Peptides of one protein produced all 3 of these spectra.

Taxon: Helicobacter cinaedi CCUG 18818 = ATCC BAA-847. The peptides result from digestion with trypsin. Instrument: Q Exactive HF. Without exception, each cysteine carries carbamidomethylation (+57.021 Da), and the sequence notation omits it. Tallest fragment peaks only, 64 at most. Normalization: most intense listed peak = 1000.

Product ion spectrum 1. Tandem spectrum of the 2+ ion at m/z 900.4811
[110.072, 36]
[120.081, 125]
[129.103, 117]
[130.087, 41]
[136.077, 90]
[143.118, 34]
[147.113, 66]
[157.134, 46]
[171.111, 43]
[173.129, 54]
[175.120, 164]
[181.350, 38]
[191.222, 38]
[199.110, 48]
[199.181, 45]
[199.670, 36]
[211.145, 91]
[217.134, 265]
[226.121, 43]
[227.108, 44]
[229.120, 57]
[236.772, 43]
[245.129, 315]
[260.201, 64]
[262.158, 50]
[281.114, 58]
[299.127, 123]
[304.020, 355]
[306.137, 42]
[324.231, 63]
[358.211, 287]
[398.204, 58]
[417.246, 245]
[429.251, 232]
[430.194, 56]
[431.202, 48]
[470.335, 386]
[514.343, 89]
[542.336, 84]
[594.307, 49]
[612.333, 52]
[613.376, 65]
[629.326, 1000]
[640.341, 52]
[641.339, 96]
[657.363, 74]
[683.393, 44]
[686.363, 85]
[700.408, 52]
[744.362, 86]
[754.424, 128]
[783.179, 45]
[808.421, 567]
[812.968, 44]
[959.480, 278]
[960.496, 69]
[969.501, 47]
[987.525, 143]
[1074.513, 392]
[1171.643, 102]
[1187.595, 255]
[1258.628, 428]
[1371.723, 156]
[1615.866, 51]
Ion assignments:
175.120,y1 +R
417.246,y3 +IE
629.326,y5 +PD
744.362,y6 +D
959.480,y8 +SK
1074.513,y9 +D
1187.595,y10 +L
594.307,y10²⁺
1258.628,y11 +A
1371.723,y12 +L
686.363,y12²⁺
808.421,y14²⁺ +PF
429.251,b4
542.336,b5 +L
613.376,b6 +A
1171.643,b11
157.134,a2
514.343,a5
217.134,int. PF-CO
229.120,int. LD
245.129,int. PF
358.211,int. PFL
657.363,int. PFLALD
120.081,immonium F
Candidate peptides:
1) LAPFLALDSKDPDIER (near certain)

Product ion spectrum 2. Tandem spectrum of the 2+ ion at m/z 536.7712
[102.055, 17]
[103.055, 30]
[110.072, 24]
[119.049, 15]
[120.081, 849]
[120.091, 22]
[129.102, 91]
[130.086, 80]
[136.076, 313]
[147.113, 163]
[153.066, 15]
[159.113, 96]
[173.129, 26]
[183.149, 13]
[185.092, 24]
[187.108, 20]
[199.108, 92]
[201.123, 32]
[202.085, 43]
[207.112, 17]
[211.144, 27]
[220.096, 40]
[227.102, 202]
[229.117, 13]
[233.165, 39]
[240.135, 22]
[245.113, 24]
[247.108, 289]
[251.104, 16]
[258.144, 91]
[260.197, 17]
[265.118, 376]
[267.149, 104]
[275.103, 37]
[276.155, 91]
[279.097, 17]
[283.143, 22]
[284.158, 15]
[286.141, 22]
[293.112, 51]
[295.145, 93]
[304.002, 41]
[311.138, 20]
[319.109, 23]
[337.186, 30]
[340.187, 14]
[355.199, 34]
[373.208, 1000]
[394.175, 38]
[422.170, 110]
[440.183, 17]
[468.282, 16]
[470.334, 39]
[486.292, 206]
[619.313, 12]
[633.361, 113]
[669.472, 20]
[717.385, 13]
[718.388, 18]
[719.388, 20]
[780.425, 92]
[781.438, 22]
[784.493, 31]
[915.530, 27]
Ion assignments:
147.113,y1 +K
276.155,y2 +E
373.208,y3 +P
486.292,y4 +I
633.361,y5 +F
780.425,y6 +F
293.112,b2 +EY
440.183,b3 +F
129.102,y1-H2O
130.086,y1-NH3
258.144,y2-H2O
355.199,y3-H2O
468.282,y4-H2O
275.103,b2-H2O
422.170,b3-H2O
102.055,a1
265.118,a2
183.149,int. IP-CO
199.108,int. PE-CO
211.144,int. IP
227.102,int. PE
267.149,int. FF-CO
283.143,int. YF-CO
295.145,int. FF
311.138,int. YF
340.187,int. IPE
120.081,immonium F
136.076,immonium Y
Candidate peptides:
1) EYFFIPEK (near certain)

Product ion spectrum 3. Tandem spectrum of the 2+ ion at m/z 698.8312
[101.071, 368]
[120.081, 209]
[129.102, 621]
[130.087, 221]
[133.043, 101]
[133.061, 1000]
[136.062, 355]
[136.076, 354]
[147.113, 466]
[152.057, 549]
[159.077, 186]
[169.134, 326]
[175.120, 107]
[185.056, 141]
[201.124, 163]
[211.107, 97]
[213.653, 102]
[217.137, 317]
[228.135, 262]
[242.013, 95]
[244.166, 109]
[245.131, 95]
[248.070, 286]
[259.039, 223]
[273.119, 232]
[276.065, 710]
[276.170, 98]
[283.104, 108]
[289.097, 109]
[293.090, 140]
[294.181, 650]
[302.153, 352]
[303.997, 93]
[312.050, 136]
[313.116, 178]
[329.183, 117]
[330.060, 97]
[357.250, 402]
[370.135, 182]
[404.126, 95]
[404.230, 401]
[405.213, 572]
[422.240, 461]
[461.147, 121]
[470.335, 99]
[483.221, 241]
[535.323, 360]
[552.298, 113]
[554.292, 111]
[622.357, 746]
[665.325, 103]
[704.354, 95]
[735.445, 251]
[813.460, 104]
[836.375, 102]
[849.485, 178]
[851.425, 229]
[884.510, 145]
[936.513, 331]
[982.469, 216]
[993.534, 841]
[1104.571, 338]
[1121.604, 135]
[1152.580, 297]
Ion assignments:
147.113,y1 +K
294.181,y2 +F
422.240,y3 +Q
535.323,y4 +I
622.357,y5 +S
735.445,y6 +L
849.485,y7 +N
936.513,y8 +S
993.534,y9 +G
1121.604,y10 +Q
276.065,b2 +DC
404.126,b3 +Q
461.147,b4 +G
129.102,y1-H2O
130.087,y1-NH3
276.170,y2-H2O
404.230,y3-H2O
405.213,y3-NH3
1104.571,y10-NH3
552.298,y10-H2O²⁺
248.070,a2
201.124,int. LS
228.135,int. NL
273.119,int. QGS
289.097,int. CQ
329.183,int. SIQ
101.071,immonium Q
120.081,immonium F
133.043,immonium C(cam)
Candidate peptides:
1) DCQGSNLSIQFK (near certain)

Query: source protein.
Type VI secretion protein, VC_A0110 family (vasA, A0AAI8MN85).

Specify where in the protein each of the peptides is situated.
LAPFLALDSKDPDIER (30-45), EYFFIPEK (241-248), DCQGSNLSIQFK (262-273).

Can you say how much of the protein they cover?
Covered residues: 36/574 (6%).